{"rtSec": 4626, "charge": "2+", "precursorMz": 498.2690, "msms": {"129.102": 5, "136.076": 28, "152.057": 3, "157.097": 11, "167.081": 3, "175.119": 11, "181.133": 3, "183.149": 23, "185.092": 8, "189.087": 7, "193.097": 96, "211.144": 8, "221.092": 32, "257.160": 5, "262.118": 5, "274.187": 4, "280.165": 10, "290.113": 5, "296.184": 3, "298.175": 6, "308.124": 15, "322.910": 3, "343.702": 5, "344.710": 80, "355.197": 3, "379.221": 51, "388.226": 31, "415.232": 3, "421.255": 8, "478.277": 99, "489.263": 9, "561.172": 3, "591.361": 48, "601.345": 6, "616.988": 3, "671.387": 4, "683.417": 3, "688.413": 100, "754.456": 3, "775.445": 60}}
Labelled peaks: 175.119 is y1 +R | 274.187 is y2 +V | 421.255 is y3 +F | 478.277 is y4 +G | 591.361 is y5 +I | 296.184 is y5 2+ | 688.413 is y6 +P | 344.710 is y6 2+ | 775.445 is y7 +S | 388.226 is y7 2+ | 221.092 is b2 +GY | 308.124 is b3 +S | 257.160 is y2-NH3 | 671.387 is y6-NH3 | 379.221 is y7-H2O 2+ | 290.113 is b3-H2O | 193.097 is a2 | 489.263 is precursor-H2O 2+ | 157.097 is internal-SP-CO | 167.081 is internal-SP-H2O | 183.149 is internal-PI-CO | 185.092 is internal-SP | 211.144 is internal-PI | 280.165 is internal-SPI-H2O | 298.175 is internal-SPI | 355.197 is internal-SPIG | 415.232 is internal-PIGF | 136.076 is immonium Y
Candidates, best first:
- GYSPIGFVR: high, 99%
PTMs: none; Chemical formula: C47H70N12O12; Calculated mass: 994.5236 Da; Mass error: -0.2 ppm; Matched intensity: 94%; Neutral mass: 994.523 Da; Order taken from the database: G1-Y2

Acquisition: The sample originates from Chlamydomonas reinhardtii. Recorded for this sample: material: soluble secretome of mating gametes; extract: SDS-PAGE gel slice, tryptic digest. Protease for the digest: trypsin. Source instrument: Orbitrap Fusion.